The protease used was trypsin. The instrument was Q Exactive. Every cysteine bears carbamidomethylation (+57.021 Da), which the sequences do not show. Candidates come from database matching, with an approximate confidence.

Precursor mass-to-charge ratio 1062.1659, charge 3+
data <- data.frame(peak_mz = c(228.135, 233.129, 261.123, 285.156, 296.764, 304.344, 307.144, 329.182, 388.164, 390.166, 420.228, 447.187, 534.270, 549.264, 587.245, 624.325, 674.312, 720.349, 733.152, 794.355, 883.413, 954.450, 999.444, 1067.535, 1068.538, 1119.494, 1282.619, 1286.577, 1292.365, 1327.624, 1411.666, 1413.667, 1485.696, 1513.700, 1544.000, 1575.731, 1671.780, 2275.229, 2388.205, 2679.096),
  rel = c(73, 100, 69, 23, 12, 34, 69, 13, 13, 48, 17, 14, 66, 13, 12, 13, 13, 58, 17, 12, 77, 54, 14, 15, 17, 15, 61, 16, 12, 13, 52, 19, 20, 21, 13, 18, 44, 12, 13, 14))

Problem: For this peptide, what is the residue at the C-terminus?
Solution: Lysine, i.e. K.

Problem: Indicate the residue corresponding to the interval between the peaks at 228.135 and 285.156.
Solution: The match is glycine (G): gap 57.021, residue mass 57.021.

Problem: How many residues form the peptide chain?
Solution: Number of residues: 28.

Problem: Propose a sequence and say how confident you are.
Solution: NLGNGFCVHTLGGWPYEGGTLAYWNLCK (99%)

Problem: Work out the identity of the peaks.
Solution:
228.14 → b2
233.13 → int PY-CO
261.12 → int PY
285.16 → b3
307.14 → y2
329.18 → int TLGG
388.16 → int NLC
390.17 → int PYE
420.23 → y3
447.19 → int PYEG
534.27 → y4
720.35 → y5
883.41 → y6
954.45 → y7
999.44 → b9
1067.54 → y8
1068.54 → y8 M+1
1282.62 → y11
1327.62 → b13
1411.67 → y12
1485.70 → a14
1513.70 → b14
1671.78 → y14

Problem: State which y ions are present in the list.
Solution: y2, y3, y4, y5, y6, y7, y8, y11, y12 and y14.

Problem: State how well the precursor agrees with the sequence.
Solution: The expected m/z is 1062.1638, making the error +2.0 ppm.

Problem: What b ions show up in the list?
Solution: b2, b3, b9, b13 and b14.

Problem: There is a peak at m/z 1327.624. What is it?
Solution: m/z 1327.624 is labelled b13, which refers to the first 13 residues (NLGNGFCVHTLGG), charge 1+.